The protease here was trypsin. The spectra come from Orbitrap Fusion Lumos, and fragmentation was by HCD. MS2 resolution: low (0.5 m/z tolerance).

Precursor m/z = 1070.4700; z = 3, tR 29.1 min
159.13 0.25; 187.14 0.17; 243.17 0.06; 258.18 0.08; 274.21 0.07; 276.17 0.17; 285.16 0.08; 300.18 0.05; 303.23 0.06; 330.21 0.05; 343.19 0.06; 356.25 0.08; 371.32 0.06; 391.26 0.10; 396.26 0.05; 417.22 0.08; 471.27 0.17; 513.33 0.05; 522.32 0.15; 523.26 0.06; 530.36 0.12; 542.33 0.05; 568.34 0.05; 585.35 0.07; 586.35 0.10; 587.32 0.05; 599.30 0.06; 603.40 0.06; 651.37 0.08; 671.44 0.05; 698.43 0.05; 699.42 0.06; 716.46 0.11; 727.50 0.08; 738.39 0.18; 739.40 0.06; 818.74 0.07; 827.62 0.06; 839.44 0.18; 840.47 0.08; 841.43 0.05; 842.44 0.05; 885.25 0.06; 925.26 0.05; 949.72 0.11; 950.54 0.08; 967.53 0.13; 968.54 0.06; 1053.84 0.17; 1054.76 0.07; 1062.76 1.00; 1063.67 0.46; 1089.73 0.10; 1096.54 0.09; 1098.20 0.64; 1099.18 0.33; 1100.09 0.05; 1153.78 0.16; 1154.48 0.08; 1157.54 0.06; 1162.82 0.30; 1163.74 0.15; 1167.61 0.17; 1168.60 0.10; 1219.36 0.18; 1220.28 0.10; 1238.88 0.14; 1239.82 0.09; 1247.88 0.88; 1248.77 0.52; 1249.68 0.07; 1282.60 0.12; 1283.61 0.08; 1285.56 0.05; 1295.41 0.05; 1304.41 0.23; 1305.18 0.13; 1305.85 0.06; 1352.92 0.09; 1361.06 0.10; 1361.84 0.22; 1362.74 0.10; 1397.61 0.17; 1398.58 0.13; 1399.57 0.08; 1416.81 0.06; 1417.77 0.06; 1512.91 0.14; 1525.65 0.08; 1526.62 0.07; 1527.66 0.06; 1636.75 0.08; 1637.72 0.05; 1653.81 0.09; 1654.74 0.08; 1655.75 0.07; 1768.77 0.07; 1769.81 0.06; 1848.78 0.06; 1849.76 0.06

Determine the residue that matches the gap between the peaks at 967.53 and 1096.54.
With a residue mass of 129.04, glutamate (E) matches the gap of 129.01.

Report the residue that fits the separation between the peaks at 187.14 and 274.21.
Gap: 87.07 | Match: serine (S) | Residue mass: 87.03

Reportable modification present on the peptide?
None.

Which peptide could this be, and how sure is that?
SVSSQNLGLEAPEEDQKDDAEQTSEMDEK (prob. 0.99)

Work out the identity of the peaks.
* 1062.76 = y18++
* 1247.88 = y22++
* 1098.20 = y19++
* 1162.82 = y20++
* 159.13 = a2
* 1304.41 = y23++
* 1219.36 = y21++
* 738.39 = y6
* 839.44 = y7
* 1397.61 = y12
* 471.27 = b5-H2O
* 276.17 = y2
* 187.14 = b2
* 1167.61 = y10
* 1153.78 = y20-H2O++
* 522.32 = y4
* 967.53 = y8
* 1398.58 = y12 isotope
* 1282.60 = y11
* 716.46 = b7
* 949.72 = y16++
* 1168.60 = y10 isotope
* 391.26 = y3
* 1361.06 = y24++
* 586.35 = b6-NH3
* 1653.81 = y14
* 1096.54 = y9
* 258.18 = y2-H2O
* 651.37 = y5
* 1525.65 = y13
* 1283.61 = y11 isotope
* 840.47 = y7 isotope
* 1636.75 = y14-NH3
* 1654.74 = y14 isotope
* 274.21 = b3
* 1526.62 = y13 isotope
* 585.35 = b6-H2O
* 1768.77 = y15
* 885.25 = y15++
* 603.40 = b6
* 827.62 = y14++
* 523.26 = y4 isotope
* 343.19 = b4-H2O
* 968.54 = y8 isotope
* 739.40 = y6 isotope
* 1769.81 = y15 isotope
* 698.43 = b7-H2O
* 1637.72 = y14-NH3 isotope
* 587.32 = b6-NH3 isotope

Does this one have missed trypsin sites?
Yes, 1: after K17.

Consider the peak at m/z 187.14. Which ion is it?
What appears at m/z 187.14 is b2, namely the first 2 residues (SV), charge 1+.

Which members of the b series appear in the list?
b2, b3, b6 and b7.

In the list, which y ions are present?
y2, y3, y4, y5, y6, y7, y8, y9, y10, y11, y12, y13, y14, y15, y16, y18, y19, y20, y21, y22, y23 and y24.